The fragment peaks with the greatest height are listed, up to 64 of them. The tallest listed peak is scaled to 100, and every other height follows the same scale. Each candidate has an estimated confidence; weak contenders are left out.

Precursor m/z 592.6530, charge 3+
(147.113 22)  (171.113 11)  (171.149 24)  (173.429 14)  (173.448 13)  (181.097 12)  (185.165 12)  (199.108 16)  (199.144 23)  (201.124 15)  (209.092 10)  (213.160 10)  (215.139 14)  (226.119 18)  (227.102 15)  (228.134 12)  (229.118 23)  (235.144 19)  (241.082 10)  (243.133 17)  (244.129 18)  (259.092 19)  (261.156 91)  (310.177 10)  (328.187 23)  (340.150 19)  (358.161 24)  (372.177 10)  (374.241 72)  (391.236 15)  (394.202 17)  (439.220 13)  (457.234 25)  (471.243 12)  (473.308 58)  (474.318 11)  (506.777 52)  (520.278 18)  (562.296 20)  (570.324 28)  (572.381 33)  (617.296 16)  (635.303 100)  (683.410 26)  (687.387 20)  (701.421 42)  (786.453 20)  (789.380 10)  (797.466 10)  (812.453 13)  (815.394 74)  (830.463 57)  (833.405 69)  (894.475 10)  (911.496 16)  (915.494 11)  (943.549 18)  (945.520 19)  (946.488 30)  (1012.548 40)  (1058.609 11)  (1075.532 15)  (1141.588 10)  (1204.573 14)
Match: KYVEDPTLEEVVINK
Chance of being right: 99%
Other contenders: nothing close
Chemical formula: C80H130N18O27 | Calculated mass: 1774.9353 Da | Precursor error: +1.1 ppm | Matched intensity: 72% | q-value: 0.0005 | Source protein: Lon protease (lon, Q180E4) | Protein positions: 565-579 | Protein's organism: Clostridioides difficile | Observed mass: 1774.937 Da | Residues the ladder does not order: K1-V3, P6-T7
Peak identities: 147.113 -> y1; 261.156 -> y2; 374.241 -> y3; 473.308 -> y4; 572.381 -> y5; 701.421 -> y6; 830.463 -> y7; 943.549 -> y8; 391.236 -> b3; 520.278 -> b4; 635.303 -> b5; 833.405 -> b7; 946.488 -> b8; 1075.532 -> b9; 1204.573 -> b10; 244.129 -> y2-NH3; 683.410 -> y6-H2O; 812.453 -> y7-H2O; 617.296 -> b5-H2O; 815.394 -> b7-H2O; 171.113 -> internal PT-CO; 171.149 -> internal VV-CO; 181.097 -> internal PT-H2O; 185.165 -> internal VI-CO; 199.108 -> internal PT; 199.144 -> internal VV; 201.124 -> internal VE-CO; 213.160 -> internal VI; 215.139 -> internal TL; 228.134 -> internal IN; 229.118 -> internal VE; 241.082 -> internal EE-H2O; 243.133 -> internal LE; 259.092 -> internal EE; 310.177 -> internal EVV-H2O; 328.187 -> internal EVV; 340.150 -> internal EEV-H2O; 358.161 -> internal EEV; 372.177 -> internal LEE; 471.243 -> internal LEEV

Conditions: In terms of species, the sample is from Clostridioides difficile 630. Sample details: strain: 630; material: cell lysate; extract: RNA-bait pull-down eluate (streptavidin beads). Digestion of the proteins employed trypsin. Mass spectrometer: Orbitrap Fusion. Fragmentation method: HCD.